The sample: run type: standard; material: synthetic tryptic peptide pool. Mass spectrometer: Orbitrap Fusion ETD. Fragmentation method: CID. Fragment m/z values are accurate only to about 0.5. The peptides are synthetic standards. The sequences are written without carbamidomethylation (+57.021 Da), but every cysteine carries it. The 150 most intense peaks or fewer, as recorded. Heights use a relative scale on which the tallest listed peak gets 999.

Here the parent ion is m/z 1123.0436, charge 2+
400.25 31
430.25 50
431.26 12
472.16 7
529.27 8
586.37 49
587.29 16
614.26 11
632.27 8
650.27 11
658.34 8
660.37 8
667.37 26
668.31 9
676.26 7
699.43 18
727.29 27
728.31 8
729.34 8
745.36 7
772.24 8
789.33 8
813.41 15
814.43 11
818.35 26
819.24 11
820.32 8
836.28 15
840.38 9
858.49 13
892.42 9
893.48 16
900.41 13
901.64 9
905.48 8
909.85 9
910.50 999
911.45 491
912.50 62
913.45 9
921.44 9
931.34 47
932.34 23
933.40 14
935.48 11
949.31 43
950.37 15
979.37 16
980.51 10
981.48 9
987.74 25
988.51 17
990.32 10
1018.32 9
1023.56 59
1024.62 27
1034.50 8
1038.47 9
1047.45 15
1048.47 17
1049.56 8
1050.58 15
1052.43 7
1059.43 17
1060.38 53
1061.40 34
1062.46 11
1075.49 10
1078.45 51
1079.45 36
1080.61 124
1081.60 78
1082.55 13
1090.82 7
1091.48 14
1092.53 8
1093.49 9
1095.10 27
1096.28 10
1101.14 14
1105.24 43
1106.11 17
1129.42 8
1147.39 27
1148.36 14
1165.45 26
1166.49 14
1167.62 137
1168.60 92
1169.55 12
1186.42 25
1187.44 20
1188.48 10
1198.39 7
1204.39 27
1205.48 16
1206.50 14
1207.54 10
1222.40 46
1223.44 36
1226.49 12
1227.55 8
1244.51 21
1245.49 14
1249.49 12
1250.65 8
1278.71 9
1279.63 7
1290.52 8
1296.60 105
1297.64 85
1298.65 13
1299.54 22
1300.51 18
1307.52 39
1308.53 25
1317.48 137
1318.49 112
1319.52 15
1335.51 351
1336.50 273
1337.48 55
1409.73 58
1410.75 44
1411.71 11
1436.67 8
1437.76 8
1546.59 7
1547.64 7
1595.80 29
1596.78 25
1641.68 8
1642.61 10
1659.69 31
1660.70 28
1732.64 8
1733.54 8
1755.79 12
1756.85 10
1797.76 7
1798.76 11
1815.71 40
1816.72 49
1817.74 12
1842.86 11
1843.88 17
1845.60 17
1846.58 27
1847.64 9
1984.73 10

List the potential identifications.
ECLSCWLESGIPNLGVWPK
Match probability: 99%

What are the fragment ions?
y3 430.25, y3 13C 431.26, y5 586.37, y5 13C 587.29, b6-H2O 818.35, b6-H2O 13C 819.24, y8 910.50, y8 13C 911.45, b7-H2O 931.34, b7 949.31, b7 13C 950.37, y9 1023.56, y9 13C 1024.62, b8-H2O 1060.38, b8 1078.45, b8 13C 1079.45, y10 1080.61, y10 13C 1081.60, b9-H2O 1147.39, b9-H2O 13C 1148.36, b9 1165.45, b9 13C 1166.49, y11 1167.62, y11 13C 1168.60, b10-H2O 1204.39, b10-H2O 13C 1205.48, b10 1222.40, b10 13C 1223.44, y12 1296.60, y12 13C 1297.64, a11 1307.52, b11-H2O 1317.48, b11-H2O 13C 1318.49, b11 1335.51, b11 13C 1336.50, y13 1409.73, y13 13C 1410.75, y14 1595.80, y14 13C 1596.78, b14 1659.69, b14 13C 1660.70, b16 1815.71, b16 13C 1816.72